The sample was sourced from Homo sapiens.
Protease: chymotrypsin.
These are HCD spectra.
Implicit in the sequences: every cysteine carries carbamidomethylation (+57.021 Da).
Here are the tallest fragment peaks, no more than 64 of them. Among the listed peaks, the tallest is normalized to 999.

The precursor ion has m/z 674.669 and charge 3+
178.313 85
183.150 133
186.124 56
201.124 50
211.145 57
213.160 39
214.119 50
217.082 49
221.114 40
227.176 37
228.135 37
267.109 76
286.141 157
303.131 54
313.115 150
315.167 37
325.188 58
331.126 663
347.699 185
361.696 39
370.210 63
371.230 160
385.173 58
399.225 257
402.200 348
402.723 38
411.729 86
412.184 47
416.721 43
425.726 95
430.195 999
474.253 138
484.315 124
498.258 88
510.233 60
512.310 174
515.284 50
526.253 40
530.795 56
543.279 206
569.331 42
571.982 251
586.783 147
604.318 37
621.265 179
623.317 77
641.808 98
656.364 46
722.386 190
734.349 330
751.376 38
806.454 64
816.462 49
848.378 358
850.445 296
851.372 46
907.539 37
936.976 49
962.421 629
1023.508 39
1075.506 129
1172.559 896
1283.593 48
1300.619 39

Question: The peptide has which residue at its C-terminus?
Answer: Residue: methionine (M).

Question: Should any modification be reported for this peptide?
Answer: No modification to report.

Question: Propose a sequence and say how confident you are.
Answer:
1) HEKDLVQPINPRLDGCM | very high, 99%

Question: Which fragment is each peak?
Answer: 848.378 [y(7)] | 962.421 [y(8)] | 1075.506 [y(9)] | 1172.559 [y(10)] | 586.783 [y(10)++] | 1300.619 [y(11)] | 267.109 [b(2)] | 510.233 [b(4)] | 623.317 [b(5)] | 722.386 [b(6)] | 361.696 [b(6)++] | 850.445 [b(7)] | 425.726 [b(7)++] | 474.253 [b(8)++] | 530.795 [b(9)++] | 936.976 [b(16)++] | 1283.593 [y(11)-NH3] | 641.808 [y(11)-H2O++] | 416.721 [b(7)-H2O++] | 286.141 [internal-LDG] | 325.188 [internal-VQP]

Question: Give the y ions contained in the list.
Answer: y7, y8, y9, y10 and y11.

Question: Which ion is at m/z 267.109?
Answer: For m/z 267.109, the assignment is b(2): the first 2 residues (HE), charge 1+.

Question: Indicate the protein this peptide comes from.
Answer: Growth arrest-specific protein 6 (GAS6, Q14393), residues 429 to 445.

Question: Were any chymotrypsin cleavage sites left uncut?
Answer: Yes, 2: after L5 and L13.